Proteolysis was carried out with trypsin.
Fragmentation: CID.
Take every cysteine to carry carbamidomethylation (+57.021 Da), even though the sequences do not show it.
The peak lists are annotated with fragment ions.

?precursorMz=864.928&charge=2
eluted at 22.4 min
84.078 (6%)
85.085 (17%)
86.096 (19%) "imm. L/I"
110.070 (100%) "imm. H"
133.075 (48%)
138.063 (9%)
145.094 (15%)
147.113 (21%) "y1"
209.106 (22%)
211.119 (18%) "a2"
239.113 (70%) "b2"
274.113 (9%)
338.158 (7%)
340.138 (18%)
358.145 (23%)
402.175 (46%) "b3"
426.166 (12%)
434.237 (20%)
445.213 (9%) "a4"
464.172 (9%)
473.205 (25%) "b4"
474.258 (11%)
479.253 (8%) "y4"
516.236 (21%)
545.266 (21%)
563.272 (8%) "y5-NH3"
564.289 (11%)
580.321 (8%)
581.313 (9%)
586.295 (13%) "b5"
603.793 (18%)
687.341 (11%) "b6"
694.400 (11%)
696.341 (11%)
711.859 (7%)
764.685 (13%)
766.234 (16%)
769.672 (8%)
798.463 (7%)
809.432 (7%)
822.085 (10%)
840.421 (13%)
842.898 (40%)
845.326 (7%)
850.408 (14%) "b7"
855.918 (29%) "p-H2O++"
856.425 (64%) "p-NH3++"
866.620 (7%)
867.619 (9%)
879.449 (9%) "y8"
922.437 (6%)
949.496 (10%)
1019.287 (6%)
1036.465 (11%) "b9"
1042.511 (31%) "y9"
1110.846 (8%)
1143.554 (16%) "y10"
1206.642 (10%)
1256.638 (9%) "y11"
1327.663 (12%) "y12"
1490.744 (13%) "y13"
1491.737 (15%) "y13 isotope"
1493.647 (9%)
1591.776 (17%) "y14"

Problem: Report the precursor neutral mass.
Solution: 1727.841 Da; that is (m/z − 1.00728) times 2.

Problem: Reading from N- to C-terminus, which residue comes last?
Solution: The residue is lysine (K).

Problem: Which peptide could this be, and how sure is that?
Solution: {"HTYAITYADLTANFK": 0.99}

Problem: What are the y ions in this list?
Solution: y1, y4, y8, y9, y10, y11, y12, y13 and y14.

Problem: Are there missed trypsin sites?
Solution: Missed cleavages: none.

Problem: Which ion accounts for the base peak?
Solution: The ion imm. H accounts for m/z 110.070: the immonium ion of histidine.